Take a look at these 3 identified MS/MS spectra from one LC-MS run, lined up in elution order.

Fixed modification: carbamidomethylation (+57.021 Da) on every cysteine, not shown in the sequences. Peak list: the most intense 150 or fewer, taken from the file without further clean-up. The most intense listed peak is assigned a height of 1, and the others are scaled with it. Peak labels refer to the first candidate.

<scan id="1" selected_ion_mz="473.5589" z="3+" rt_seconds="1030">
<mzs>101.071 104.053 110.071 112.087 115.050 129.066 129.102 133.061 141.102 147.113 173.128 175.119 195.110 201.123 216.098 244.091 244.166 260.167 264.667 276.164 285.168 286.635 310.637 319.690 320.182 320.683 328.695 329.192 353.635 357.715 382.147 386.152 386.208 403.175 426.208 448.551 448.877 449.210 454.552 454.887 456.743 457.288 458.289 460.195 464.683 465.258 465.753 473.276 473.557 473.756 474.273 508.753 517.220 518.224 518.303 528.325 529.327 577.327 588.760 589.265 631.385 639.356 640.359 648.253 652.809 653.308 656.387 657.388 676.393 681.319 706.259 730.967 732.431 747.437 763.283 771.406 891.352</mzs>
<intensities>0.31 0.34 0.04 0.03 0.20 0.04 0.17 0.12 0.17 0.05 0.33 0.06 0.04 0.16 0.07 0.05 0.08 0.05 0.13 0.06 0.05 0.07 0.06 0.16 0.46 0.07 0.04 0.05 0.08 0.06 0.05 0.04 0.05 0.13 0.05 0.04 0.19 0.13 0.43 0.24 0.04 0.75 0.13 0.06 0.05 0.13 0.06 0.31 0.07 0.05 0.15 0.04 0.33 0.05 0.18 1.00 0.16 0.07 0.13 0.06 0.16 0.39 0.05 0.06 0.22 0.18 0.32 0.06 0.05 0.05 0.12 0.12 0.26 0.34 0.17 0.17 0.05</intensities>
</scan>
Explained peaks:
147.113,y1
244.166,y2
457.288,y4
528.325,y5
264.667,y5(2+)
656.387,y6
328.695,y6(2+)
771.406,y7
386.208,y7(2+)
508.753,y9(2+)
588.760,y10(2+)
403.175,b2
517.220,b3
648.253,b4
763.283,b5
382.147,b5(2+)
891.352,b6
129.102,y1-H2O
639.356,y6-NH3
320.182,y6-NH3(2+)
386.152,b2-NH3
473.557,precursor(3+)
129.066,int(AG)
216.098,int(DQ-CO)
244.091,int(DQ)
285.168,int(AGR)
101.071,imm. Q
104.053,imm. M
112.087,imm. R-NH3
320.683,y6-NH3(2+) isotope
458.289,y4 isotope
518.224,b3 isotope
529.327,y5 isotope
589.265,y10(2+) isotope
640.359,y6-NH3 isotope
657.388,y6 isotope
Candidate: K[GG]CNMDQAGRPK
Confidence: near certain, 99%
Molecular formula: C55H95N21O19S2
Backbone bonds with an ion: 9 of 10
Precursor neutral mass: 1417.655 Da
Order taken from the database: G8-R9

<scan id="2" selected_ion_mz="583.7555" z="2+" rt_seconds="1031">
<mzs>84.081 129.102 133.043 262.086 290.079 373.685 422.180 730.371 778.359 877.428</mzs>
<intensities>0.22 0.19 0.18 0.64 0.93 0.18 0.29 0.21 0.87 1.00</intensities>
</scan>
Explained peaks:
422.180,y3
778.359,y5
877.428,y6
290.079,b2
133.043,a1
262.086,a2
Candidate: CEVNK[GG]CSR
Confidence: very likely, 90%
Molecular formula: C43H75N17O17S2
Backbone bonds with an ion: 3 of 7
Precursor neutral mass: 1165.496 Da
Order taken from the database: C1-E2, N4-K5, C6-R8

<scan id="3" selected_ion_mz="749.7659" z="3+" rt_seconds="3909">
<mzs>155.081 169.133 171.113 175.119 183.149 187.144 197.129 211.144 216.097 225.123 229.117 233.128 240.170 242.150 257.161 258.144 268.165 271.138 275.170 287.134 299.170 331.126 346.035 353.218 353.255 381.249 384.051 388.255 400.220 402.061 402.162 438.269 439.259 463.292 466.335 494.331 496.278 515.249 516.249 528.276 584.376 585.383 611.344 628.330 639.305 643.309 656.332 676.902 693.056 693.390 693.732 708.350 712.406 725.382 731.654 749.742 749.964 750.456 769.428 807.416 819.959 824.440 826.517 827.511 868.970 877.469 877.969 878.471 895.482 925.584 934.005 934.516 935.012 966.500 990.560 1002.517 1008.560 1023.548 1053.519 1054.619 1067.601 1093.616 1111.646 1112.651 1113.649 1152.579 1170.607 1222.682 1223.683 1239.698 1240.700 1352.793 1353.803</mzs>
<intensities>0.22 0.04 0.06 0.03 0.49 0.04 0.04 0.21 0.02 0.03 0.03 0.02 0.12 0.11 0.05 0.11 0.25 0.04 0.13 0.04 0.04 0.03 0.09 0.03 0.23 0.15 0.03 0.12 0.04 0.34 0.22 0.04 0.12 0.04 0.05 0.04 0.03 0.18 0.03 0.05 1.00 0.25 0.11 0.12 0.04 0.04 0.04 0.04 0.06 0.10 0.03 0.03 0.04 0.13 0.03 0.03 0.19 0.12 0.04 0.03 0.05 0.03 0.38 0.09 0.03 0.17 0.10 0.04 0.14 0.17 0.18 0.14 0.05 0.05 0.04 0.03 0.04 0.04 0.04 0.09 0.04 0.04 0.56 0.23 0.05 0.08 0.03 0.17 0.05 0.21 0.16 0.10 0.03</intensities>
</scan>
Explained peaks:
275.170,y2
388.255,y3
584.376,y5
826.517,y6
925.584,y7
463.292,y7(2+)
1054.619,y8
1111.646,y9
1239.698,y10
1352.793,y11
676.902,y11(2+)
712.406,y12(2+)
769.428,y13(2+)
819.959,y14(2+)
877.469,y15(2+)
934.005,y16(2+)
990.560,y17(2+)
693.056,y18(3+)
1067.601,y19(2+)
171.113,b2
268.165,b3
381.249,b4
494.331,b5
824.440,b8
895.482,b9
1008.560,b10
257.161,y2-H2O
258.144,y2-NH3
1093.616,y9-H2O
1222.682,y10-NH3
611.344,y10-H2O(2+)
868.970,y15-NH3(2+)
807.416,b8-NH3
240.170,a3
353.255,a4
466.335,a5
155.081,int(GP)
169.133,int(PV-CO)
183.149,int(PI-CO)
197.129,int(PV)
211.144,int(PI)
216.097,int(TN)
229.117,int(LD)
242.150,int(LQ)
287.134,int(TNA)
299.170,int(NAL)
331.126,int(DTN)
400.220,int(TNAL)
402.162,int(DTNA)
438.269,int(PVLQ)
528.276,int(GEVK[GG])
585.383,y5 isotope
693.390,y18(3+) isotope
877.969,y15(2+) isotope
878.471,y15(2+) 2nd isotope
1112.651,y9 isotope
1113.649,y9 2nd isotope
1223.683,y10-NH3 isotope
1240.700,y10 isotope
1353.803,y11 isotope
Candidate: IGPILDTNALQGEVK[GG]PVLQK
Confidence: very likely, 90%
Molecular formula: C100H171N27O31
Backbone bonds with an ion: 17 of 19
Precursor neutral mass: 2246.276 Da
Order taken from the database: P16-V17, Q19-K20

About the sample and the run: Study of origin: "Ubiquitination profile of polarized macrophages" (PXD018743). The sample comes from Mus musculus. Experimental condition: material: macrophages; treatment: interleukin-4; extract: K-ε-GG ubiquitin remnant peptide enrichment. The digesting enzyme was trypsin. Spectra were acquired by HCD fragmentation; the instrument was Q Exactive.